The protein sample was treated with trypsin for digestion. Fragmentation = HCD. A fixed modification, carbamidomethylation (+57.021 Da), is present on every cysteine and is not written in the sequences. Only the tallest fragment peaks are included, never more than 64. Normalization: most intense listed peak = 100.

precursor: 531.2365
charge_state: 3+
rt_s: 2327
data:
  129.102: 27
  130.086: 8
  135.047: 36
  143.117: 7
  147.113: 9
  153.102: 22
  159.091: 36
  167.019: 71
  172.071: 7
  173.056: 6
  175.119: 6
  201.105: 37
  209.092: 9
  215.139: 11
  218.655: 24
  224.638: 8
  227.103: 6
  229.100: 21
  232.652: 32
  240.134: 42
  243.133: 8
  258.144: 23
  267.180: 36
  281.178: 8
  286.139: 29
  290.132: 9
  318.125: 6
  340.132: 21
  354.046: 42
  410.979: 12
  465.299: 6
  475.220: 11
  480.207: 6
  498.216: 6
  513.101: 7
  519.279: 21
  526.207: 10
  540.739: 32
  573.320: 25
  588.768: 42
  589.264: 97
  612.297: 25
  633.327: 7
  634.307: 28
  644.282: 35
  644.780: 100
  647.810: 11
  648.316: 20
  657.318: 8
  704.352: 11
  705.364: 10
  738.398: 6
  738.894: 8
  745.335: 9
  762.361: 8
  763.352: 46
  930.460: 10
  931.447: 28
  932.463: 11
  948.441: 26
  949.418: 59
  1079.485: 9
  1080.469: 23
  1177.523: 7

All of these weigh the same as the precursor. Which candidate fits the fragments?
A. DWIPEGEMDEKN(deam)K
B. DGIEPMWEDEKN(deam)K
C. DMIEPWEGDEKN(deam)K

B

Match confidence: 99%
Fragment ions: 129.102 is y(1)-H2O | 130.086 is y(1)-NH3 | 147.113 is y(1) | 159.091 is W immonium | 173.056 is b(2) | 258.144 is a(3) | 286.139 is b(3) | 475.220 is y(7)++ | 519.279 is y(4) | 540.739 is y(8)++ | 589.264 is y(9)++ | 634.307 is y(5) | 644.780 is y(10)-H2O++ | 745.335 is y(6)-H2O | 763.352 is y(6) | 949.418 is y(7) | 1080.469 is y(8) | 1177.523 is y(9)